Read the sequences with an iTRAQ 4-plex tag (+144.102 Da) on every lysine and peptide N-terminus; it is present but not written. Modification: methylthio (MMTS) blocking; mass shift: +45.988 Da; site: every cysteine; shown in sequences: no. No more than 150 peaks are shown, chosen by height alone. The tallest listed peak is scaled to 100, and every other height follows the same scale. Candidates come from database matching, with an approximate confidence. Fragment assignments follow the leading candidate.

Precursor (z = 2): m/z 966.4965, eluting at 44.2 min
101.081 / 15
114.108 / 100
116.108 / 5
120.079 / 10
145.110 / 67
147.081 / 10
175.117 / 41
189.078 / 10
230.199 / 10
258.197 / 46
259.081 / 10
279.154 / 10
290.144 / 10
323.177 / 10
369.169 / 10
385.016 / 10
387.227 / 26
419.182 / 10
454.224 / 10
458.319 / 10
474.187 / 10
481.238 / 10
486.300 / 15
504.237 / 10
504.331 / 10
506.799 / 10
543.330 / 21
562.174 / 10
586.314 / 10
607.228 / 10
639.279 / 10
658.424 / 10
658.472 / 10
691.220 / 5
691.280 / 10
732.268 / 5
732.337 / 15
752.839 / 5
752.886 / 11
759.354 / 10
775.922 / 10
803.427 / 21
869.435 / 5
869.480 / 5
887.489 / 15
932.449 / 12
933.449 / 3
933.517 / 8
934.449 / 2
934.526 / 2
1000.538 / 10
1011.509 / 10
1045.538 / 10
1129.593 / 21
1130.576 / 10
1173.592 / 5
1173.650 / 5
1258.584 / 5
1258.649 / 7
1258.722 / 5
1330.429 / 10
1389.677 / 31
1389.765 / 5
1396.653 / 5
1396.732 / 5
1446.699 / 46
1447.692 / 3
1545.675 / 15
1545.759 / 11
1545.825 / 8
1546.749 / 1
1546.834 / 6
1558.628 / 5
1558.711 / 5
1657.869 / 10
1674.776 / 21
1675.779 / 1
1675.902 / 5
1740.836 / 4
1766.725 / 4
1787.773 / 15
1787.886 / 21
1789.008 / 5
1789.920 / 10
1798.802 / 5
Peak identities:
175.117 y1+
290.144 y2+
419.182 y3+
887.489 y7+
1000.538 y8+
1129.593 y9+
1258.649 y10+
1389.677 y11+
1446.699 y12+
1545.759 y13+
1674.776 y14+
258.197 b1+
387.227 b2+
486.300 b3+
543.330 b4+
803.427 b6+
932.449 b7+
1045.538 b8+
1173.592 b9+
869.435 y7-H2O+
1396.732 b11-H2O+
1740.836 b14-NH3+
230.199 a1+
458.319 a3+
145.110 cleaved tag
114.108 reporter ion
116.108 reporter ion
933.449 b7+ iso1
934.449 b7+ iso2
1447.692 y12+ iso1
1546.749 y13+ iso1
1675.779 y14+ iso1
Peptide matches:
1) LEVGMEELQQIVEDR [firm]
PTMs: only the fixed ones | Chemical formula: C79[13C]3H138N21[15N]O29S | Theoretical neutral mass: 1930.9792 Da | Precursor mass error: -0.4 ppm | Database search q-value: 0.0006 | Observed mass: 1930.978 Da

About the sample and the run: Derived from Corchorus olitorius. Recorded for this sample: run type: fraction series; material: seedling extracellular matrix; extract: CaCl2-extracted cell wall proteins; itraq mix: uninfected control (114), Macrophomina phaseolina infected 24 h (115), 48 h (116), 96 h (117); fraction: SCX fraction 5. Digestion of the proteins employed trypsin. Acquired on TripleTOF 6600.